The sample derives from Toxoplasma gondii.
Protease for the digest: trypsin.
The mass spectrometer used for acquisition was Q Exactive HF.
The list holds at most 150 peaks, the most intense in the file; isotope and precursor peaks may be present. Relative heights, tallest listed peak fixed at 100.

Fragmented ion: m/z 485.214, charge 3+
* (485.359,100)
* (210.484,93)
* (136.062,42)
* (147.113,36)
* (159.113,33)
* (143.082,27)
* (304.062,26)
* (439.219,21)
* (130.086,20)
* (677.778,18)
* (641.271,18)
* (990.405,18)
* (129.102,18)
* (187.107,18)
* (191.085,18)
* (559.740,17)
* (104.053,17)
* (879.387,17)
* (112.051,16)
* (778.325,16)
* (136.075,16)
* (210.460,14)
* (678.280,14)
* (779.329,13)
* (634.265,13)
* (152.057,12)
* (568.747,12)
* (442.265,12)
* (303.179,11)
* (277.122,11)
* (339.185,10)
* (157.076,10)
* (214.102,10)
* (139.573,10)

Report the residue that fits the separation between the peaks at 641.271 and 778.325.
The gap comes to 137.054. The residue that fits is histidine (H), residue mass 137.059.

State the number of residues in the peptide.
A total of 12 residues.

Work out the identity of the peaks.
147.113 y1 | 159.113 a2 | 439.219 y3 | 130.086 y1-NH3 | 677.778 y11++ | 641.271 y5 | 990.405 y8-NH3 | 129.102 y1-H2O | 187.107 b2 | 559.740 y9-H2O++ | 104.053 imm. M | 879.387 y7 | 778.325 y6 | 136.075 imm. Y | 678.280 y11++ M+1 | 779.329 y6 M+1 | 634.265 y10++ | 568.747 y9++

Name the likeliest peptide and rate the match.
VSMEQTHSDYEK (99%)

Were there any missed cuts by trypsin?
There are none.

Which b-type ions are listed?
b2.